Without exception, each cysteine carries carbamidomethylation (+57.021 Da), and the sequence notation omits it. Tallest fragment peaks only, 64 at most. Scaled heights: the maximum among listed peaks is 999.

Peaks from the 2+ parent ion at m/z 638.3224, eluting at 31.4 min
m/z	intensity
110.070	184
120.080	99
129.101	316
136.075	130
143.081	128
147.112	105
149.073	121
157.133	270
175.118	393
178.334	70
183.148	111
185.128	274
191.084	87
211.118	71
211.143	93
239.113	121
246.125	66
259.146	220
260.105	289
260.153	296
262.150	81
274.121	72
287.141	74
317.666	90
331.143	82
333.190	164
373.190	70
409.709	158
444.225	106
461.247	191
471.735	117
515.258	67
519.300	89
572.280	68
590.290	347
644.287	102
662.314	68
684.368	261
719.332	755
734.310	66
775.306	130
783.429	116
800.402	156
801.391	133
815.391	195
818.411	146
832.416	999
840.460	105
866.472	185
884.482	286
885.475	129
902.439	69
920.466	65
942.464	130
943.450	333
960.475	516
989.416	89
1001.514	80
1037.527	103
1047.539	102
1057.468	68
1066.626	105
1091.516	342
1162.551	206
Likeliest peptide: LAMQLEEQASR - secure
Modifications: none; Theoretical neutral mass: 1274.6289 Da; Mass error: +1.1 ppm; Intensity explained: 53%; Bonds covered: 10 of 10; Protein's organism: Homo sapiens
Interpreted peaks:
mz,ion
157.133,a2
175.118,y1
185.128,b2
260.105,int MQ
262.150,y2
331.143,int AMQ
333.190,y3
373.190,int MQL
444.225,b4
461.247,y4
471.735,y8-H2O^2
572.280,y5-H2O
590.290,y5
719.332,y6
815.391,b7
832.416,y7
942.464,y8-H2O
943.450,b8
960.475,y8
1091.516,y9
1162.551,y10

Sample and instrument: Derived from Homo sapiens. Sample conditions: strain: HEK293T; material: cells; genotype: control vector; treatment: control (empty vector); extract: anti-Flag immunoprecipitation. Protease: trypsin. The instrument in this experiment was Orbitrap Fusion Lumos; ions were fragmented by HCD.